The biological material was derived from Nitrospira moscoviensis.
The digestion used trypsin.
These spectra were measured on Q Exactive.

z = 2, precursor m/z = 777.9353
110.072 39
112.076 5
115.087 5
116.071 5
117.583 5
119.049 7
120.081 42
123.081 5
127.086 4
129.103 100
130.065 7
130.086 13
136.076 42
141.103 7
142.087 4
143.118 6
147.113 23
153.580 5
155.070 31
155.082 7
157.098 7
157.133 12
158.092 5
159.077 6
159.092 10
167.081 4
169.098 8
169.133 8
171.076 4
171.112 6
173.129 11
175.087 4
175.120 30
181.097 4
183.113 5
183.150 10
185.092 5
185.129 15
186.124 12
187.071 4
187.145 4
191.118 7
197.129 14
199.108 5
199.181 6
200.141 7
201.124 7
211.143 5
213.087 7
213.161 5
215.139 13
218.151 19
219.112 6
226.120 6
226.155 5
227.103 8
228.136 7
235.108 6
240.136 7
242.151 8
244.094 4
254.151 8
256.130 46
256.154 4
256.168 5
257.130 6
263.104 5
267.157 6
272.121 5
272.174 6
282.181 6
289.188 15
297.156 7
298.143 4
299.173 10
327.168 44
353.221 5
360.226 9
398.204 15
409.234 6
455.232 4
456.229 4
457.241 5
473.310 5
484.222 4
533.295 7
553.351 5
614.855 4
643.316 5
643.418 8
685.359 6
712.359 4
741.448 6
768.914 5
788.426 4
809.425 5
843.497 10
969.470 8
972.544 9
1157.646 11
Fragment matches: 129.103: y1-H2O; 130.086: y1-NH3; 142.087: b1; 147.113: y1; 200.141: y2-H2O; 201.124: y2-NH3; 218.151: y2; 228.136: a2; 256.130: b2; 256.168: int LAA; 289.188: y3; 299.173: a3; 327.168: b3; 360.226: y4; 398.204: b4; 455.232: b5; 473.310: y5; 614.855: y13++; 643.418: y7; 712.359: b7; 843.497: y9; 969.470: b10; 972.544: y10; 1157.646: y12
Possible sequences:
  [+27.9949]-LNAAGKEAEGILAAAK - probable
Theoretical neutral mass: 1553.8413 Da; Matched intensity: 38%; Bond coverage: 14 of 15; Neutral mass: 1553.856 Da